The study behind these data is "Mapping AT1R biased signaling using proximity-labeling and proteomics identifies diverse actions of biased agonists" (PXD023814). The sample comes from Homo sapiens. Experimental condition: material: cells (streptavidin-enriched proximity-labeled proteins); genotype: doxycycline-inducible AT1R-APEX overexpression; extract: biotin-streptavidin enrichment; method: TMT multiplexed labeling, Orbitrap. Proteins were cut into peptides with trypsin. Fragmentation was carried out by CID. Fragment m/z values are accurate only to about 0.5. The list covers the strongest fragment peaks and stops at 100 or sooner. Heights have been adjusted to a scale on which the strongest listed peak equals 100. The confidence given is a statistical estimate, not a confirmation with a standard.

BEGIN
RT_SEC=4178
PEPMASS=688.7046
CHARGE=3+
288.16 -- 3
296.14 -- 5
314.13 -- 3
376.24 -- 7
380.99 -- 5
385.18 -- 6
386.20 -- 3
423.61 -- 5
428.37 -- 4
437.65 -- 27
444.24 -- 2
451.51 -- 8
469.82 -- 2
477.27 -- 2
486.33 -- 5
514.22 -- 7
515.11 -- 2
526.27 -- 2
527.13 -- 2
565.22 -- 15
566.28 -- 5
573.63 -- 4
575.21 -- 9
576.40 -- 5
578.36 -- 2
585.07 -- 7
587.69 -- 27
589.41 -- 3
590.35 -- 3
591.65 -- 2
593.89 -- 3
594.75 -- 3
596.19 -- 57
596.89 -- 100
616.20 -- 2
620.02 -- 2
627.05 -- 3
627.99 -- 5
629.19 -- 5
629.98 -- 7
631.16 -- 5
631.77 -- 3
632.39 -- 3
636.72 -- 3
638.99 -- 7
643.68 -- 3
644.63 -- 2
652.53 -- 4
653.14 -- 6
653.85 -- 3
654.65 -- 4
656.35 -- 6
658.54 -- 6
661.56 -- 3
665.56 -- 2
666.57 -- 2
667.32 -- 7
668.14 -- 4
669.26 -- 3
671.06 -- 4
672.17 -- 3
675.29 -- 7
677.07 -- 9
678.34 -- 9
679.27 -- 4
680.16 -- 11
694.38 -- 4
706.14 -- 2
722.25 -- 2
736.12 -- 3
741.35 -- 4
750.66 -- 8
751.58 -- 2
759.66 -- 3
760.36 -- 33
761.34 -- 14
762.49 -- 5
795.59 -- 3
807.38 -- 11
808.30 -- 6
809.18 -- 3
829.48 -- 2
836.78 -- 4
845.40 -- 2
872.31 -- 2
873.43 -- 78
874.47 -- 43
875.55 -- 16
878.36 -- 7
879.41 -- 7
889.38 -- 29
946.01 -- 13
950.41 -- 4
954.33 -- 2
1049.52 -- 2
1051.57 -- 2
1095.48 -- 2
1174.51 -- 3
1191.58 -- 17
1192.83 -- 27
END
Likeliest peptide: (tmt)-TLMGQIPSEAELNYLR [99%]
Mass error: -0.2 ppm; Intensity explained: 44%; Backbone bonds with an ion: 9 of 15; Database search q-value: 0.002; Species: Homo sapiens; Precursor neutral mass: 2063.092 Da; Stretches of unproven order: T1-L2, G4-Q5, P7-E9, N13-Y14, L15-R16
Ions assigned: 288.16 y(2) | 565.22 y(4) | 678.34 y(5) | 807.38 y(6) | 878.36 y(7) | 1191.58 y(10) | 596.19 y(10)^2 | 444.24 b(2) | 575.21 b(3) | 760.36 b(5) | 873.43 b(6) | 750.66 b(12)^2 | 889.38 b(14)^2 | 587.69 y(10)-17^2 or y(10)-18^2 | 566.28 y(4) 13C | 679.27 y(5) 13C | 761.34 b(5) 13C | 808.30 y(6) 13C | 874.47 b(6) 13C